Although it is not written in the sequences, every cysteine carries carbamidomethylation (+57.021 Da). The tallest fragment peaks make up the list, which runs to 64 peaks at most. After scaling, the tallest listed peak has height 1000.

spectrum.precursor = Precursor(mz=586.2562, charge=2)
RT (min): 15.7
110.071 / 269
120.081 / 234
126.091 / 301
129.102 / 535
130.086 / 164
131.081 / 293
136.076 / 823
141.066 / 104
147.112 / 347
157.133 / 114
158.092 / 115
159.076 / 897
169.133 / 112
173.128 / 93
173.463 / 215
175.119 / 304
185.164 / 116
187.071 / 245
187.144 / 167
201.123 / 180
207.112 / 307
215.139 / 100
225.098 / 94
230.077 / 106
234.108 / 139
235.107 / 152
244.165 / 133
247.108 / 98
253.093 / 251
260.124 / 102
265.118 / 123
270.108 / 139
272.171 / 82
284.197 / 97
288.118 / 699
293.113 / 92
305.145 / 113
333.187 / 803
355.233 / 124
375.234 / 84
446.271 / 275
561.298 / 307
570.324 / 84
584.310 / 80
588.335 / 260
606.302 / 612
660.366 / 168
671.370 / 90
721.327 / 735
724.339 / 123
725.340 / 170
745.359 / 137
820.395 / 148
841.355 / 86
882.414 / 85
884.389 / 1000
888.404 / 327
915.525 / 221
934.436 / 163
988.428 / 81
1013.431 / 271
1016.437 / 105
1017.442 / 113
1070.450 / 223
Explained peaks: 175.119 y1+, 333.187 y3+, 446.271 y4+, 606.302 y5+, 721.327 y6+, 884.389 y7+, 1013.431 y8+, 1070.450 y9+, 159.076 b2+, 288.118 b3+, 158.092 y1-NH3+, 141.066 b2-H2O+, 270.108 b3-H2O+, 131.081 a2+, 260.124 a3+, 187.071 internal GE, 265.118 internal EY-CO, 293.113 internal EY, 136.076 imm Y
Possible identities:
  TGEYDCIGTR (0.99)
Mods: only the fixed ones
Formula: C47H74N14O19S
Precursor error: +0.3 ppm
Bonds covered: 8 of 9
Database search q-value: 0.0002

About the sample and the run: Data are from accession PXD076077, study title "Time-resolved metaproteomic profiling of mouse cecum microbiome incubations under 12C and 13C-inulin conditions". Proteins were proteolysed with trypsin. Recorded with HCD fragmentation (instrument: Orbitrap Fusion).